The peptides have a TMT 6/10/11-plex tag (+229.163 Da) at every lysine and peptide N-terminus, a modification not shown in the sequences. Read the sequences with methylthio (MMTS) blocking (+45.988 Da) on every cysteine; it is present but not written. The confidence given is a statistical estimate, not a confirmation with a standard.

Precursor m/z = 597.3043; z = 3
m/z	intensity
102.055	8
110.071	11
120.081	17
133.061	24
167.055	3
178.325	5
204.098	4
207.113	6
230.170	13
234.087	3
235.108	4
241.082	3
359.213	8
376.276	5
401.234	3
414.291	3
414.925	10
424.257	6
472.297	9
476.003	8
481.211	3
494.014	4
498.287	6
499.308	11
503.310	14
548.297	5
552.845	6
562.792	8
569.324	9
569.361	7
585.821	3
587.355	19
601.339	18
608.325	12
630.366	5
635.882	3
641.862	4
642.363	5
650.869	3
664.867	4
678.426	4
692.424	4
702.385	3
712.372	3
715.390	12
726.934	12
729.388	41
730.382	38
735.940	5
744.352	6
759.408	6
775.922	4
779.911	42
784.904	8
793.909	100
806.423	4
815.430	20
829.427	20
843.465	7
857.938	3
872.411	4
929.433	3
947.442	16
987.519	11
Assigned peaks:
133.06	y2 +GG
204.10	y3 +A
947.44	y9
359.21	b1 +E
472.30	b2 +L
601.34	b3 +E
730.38	b4 +E
843.47	b5 +L
608.33	b8²⁺ +SER
664.87	b9²⁺ +L
729.39	b10²⁺ +E
793.91	b11²⁺ +E
829.43	b12²⁺ +A
857.94	b13²⁺ +G
929.43	y9-H2O
712.37	b4-H2O
784.90	b11-H2O²⁺
702.39	a4
102.06	imm. E
230.17	cleaved tag
Plausible peptides:
* ELEELSERLEEAGG, toss-up, 50%
* ELEEISERLEEAGG, toss-up, 50%
These differ only by I and L, which have the same mass.
Observed mass: 1788.891 Da

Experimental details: The sample was taken from Mus musculus. Proteins were proteolysed with trypsin. Source instrument: Orbitrap Fusion Lumos.